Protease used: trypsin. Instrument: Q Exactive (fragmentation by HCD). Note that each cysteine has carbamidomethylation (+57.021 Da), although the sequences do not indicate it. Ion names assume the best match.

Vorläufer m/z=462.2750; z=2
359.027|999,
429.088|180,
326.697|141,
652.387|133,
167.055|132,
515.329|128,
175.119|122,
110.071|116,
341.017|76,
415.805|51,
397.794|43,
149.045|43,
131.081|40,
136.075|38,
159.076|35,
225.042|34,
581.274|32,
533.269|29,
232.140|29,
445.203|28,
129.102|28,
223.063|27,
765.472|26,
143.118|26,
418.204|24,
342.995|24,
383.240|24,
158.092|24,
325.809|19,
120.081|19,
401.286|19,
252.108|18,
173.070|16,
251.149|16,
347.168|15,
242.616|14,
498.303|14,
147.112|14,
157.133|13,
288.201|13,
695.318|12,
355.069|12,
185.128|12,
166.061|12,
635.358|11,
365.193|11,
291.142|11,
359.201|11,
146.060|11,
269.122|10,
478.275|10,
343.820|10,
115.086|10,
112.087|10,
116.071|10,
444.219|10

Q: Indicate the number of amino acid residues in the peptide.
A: 8 residues in total.

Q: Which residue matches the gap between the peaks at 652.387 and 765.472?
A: Delta = 113.085; match: leucine or isoleucine (L/I) (residue mass 113.084).

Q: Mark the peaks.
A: y1+ +R 175.119 | y2+ +L 288.201 | y3+ +I 401.286 | y4+ +N 515.329 | y5+ +H 652.387 | y5++ 326.697 | y6+ +I 765.472 | y6++ 383.240 | b2+ +SA 159.076 | y1-NH3+ 158.092 | y4-NH3+ 498.303 | y5-NH3+ 635.358 | a2+ 131.081 | internal IHN 365.193 | internal IHNI 478.275 | immonium H 110.071 | immonium R-NH3 112.087

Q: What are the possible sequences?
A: SAIHNILR (firm)

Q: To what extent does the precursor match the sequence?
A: Referenced to the computed m/z of 462.2747, the error is +0.6 ppm.

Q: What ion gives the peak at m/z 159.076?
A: m/z 159.076 = b2+; the first 2 residues (SA), charge 1+.